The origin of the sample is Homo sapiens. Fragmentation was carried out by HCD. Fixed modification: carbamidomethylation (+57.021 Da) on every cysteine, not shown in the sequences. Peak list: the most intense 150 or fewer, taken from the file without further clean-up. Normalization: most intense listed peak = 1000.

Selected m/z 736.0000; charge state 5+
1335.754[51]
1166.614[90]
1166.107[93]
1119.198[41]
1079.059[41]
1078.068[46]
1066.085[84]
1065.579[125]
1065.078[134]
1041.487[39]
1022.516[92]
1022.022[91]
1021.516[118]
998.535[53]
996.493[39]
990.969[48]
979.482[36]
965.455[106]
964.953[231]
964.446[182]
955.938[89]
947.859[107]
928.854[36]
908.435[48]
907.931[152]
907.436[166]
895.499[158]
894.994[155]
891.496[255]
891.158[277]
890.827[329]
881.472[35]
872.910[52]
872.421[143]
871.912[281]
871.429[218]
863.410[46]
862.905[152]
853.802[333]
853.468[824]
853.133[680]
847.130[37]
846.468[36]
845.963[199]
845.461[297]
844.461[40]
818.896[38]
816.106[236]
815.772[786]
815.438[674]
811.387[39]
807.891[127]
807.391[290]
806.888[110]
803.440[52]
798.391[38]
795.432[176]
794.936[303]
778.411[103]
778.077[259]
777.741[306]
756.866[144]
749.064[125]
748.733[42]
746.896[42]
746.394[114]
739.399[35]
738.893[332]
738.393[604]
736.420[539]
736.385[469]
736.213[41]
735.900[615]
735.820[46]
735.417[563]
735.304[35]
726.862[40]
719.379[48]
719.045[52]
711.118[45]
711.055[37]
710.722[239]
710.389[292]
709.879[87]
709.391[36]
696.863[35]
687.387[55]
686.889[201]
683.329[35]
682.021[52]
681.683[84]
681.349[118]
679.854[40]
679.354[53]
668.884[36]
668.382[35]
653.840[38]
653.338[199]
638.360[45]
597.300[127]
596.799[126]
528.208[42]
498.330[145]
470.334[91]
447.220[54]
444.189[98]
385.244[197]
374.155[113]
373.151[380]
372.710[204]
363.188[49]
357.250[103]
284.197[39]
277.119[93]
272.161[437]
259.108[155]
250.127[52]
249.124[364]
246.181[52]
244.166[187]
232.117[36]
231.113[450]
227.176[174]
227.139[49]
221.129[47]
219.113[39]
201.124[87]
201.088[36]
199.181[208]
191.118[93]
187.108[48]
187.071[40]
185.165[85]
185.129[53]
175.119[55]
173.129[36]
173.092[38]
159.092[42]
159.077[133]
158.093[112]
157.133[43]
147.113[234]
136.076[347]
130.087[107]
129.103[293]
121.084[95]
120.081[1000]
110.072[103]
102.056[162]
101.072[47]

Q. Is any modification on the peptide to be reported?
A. No, there is none to report.

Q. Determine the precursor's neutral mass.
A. 3674.964 Da, from (m/z − 1.00728) × 5.

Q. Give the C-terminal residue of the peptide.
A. Arginine, written R.

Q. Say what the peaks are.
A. 175.119 (y1 +R) | 372.710 (y7^2) | 596.799 (y10^2 +FWD) | 653.338 (y11^2 +L) | 709.879 (y12^2 +L) | 738.393 (y13^2 +G) | 794.936 (y14^2 +I) | 845.461 (y15^2 +T) | 894.994 (y16^2 +V) | 1065.078 (y19^2 +PDK) | 710.389 (y19^3) | 748.733 (y20^3 +D) | 1166.107 (y21^2 +S) | 777.741 (y21^3) | 815.438 (y22^3 +L) | 853.133 (y23^3 +L) | 890.827 (y24^3 +L) | 447.220 (b8^2) | 158.093 (y1-NH3) | 272.161 (int TGL) | 284.197 (int GLL) | 385.244 (int TGLL) | 102.056 (Imm-E) | 120.081 (Imm-F) | 159.092 (Imm-W) | 121.084 (Imm-F isotope) | 597.300 (y10^2 isotope) | 653.840 (y11^2 isotope) | 710.722 (y19^3 isotope) | 711.055 (y19^3 2nd isotope) | 738.893 (y13^2 isotope) | 739.399 (y13^2 2nd isotope) | 778.077 (y21^3 isotope) | 778.411 (y21^3 2nd isotope) | 795.432 (y14^2 isotope) | 815.772 (y22^3 isotope) | 816.106 (y22^3 2nd isotope) | 845.963 (y15^2 isotope) | 846.468 (y15^2 2nd isotope) | 853.468 (y23^3 isotope) | 853.802 (y23^3 2nd isotope) | 891.158 (y24^3 isotope) | 891.496 (y24^3 2nd isotope) | 895.499 (y16^2 isotope) | 1065.579 (y19^2 isotope) | 1066.085 (y19^2 2nd isotope) | 1166.614 (y21^2 isotope)

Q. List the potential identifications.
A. KMTMDKTGLLLLSDPDKVTIGLLFWDGRGEGLR
Certainty: 99%